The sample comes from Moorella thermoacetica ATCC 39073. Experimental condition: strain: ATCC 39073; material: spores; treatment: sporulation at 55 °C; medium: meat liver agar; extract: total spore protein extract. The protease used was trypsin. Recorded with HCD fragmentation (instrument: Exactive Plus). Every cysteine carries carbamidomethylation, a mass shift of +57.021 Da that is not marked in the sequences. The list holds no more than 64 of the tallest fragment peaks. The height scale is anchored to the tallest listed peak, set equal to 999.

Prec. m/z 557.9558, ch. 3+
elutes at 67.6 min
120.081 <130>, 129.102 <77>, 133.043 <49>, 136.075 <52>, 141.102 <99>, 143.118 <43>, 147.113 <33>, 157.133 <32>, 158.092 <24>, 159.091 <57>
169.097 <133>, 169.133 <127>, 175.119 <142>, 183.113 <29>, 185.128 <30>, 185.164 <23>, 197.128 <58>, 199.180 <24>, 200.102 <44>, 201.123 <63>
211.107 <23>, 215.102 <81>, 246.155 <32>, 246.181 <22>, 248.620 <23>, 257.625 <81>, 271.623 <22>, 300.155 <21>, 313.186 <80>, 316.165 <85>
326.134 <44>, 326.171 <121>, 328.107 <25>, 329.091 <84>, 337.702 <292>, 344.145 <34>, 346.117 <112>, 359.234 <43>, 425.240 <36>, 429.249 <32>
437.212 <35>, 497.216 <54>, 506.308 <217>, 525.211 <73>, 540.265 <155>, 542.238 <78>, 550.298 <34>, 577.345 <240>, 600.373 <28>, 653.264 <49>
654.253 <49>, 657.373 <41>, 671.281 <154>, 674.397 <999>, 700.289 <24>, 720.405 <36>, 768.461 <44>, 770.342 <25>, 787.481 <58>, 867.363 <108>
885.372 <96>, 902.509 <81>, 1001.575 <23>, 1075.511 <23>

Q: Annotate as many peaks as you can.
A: 120.08 -> imm F | 133.04 -> imm C(cam) | 141.10 -> int. PA-CO | 157.13 -> int. IA-CO | 158.09 -> a(2) | 169.10 -> int. PA | 169.13 -> int. PV-CO | 175.12 -> y(1) | 185.13 -> int. IA | 197.13 -> int. PV | 215.10 -> int. VD | 246.16 -> y(2) | 316.17 -> int. PAF | 326.13 -> int. EVD-H2O | 326.17 -> int. PVE | 328.11 -> b(3)-H2O | 329.09 -> b(3)-NH3 | 337.70 -> y(6)(2+) | 344.15 -> int. EVD | 346.12 -> b(3) | 425.24 -> int. PVEV | 429.25 -> int. IPAF | 506.31 -> y(4) | 525.21 -> b(5)-NH3 | 540.27 -> int. PVEVD | 542.24 -> b(5) | 577.35 -> y(5) | 653.26 -> b(6)-H2O | 654.25 -> b(6)-NH3 | 657.37 -> y(6)-NH3 | 671.28 -> b(6) | 674.40 -> y(6) | 770.34 -> b(7) | 787.48 -> y(7) | 867.36 -> b(8)-H2O | 885.37 -> b(8) | 902.51 -> y(8) | 1001.58 -> y(9)

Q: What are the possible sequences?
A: QGCPVEVDIPAFIAR, probability 0.99